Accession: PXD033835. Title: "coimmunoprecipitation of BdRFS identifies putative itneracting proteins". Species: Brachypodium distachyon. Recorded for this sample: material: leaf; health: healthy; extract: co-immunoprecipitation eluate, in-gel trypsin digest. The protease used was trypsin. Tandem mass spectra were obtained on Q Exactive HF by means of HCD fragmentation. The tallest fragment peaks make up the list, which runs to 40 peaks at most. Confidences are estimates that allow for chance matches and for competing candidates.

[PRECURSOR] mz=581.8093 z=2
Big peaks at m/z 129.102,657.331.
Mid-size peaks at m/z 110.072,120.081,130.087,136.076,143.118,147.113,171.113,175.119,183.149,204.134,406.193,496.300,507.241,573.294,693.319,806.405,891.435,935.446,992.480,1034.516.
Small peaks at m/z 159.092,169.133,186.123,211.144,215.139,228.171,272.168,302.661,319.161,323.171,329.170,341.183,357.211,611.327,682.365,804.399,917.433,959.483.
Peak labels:
y1: 147.113
y2: 204.134
y3: 319.161
y4: 406.193
y5: 507.241
y6: 693.319
y7: 806.405
y8: 935.446
y9: 1034.516
b2: 228.171
b3: 357.211
b8: 959.483
y1-H2O: 129.102
y1-NH3: 130.087
y2-H2O: 186.123
y8-H2O: 917.433
b2-NH3: 211.144
prec-NH3²⁺: 573.294
immonium W: 159.092
Candidate peptides:
1) KVELWTSDGK (confidence 99%)
Modifications: none | Molecular formula: C52H83N13O17 | Theoretical neutral mass: 1161.6030 Da | Mass error: +0.9 ppm | Intensity explained: 60% | Backbone bonds with an ion: 9 of 9 | From protein: Probable glutamyl endopeptidase, chloroplastic (LOC100833428, I1H682) | Position in protein: 356-365 | Organism: Brachypodium distachyon | Observed mass: 1161.604 Da